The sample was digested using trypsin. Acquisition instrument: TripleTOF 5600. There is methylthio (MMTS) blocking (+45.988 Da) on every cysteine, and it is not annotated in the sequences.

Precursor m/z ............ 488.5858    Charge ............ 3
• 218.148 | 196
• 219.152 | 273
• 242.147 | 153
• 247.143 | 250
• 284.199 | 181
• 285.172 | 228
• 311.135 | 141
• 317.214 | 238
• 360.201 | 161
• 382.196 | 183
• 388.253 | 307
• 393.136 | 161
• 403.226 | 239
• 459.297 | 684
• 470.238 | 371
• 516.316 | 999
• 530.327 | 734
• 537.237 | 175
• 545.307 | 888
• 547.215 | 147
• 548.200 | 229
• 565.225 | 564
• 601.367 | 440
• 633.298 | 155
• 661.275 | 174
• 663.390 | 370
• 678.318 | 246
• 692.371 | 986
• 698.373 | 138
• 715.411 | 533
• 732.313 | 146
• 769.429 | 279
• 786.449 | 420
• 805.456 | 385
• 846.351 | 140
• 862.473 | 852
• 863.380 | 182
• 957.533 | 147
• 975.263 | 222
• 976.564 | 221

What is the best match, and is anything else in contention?
ATDNYIANAAAAVAK
Match confidence: near certain

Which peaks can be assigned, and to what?
y2 (218.148); internal AAV (242.147); y3 (317.214); y4 (388.253); y5 (459.297); y6 (530.327); b5-H2O (547.215); b5-NH3 (548.200); b5 (565.225); y7 (601.367); b6-NH3 (661.275); b6 (678.318); y8-NH3 (698.373); y8 (715.411); b7-NH3 (732.313); y9-NH3 (769.429); y9 (786.449); b8-NH3 (846.351); b8 (863.380)

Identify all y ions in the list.
y2, y3, y4, y5, y6, y7, y8 and y9.

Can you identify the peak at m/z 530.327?
m/z 530.327 = y6; the last 6 residues (AAAVAK), charge 1+.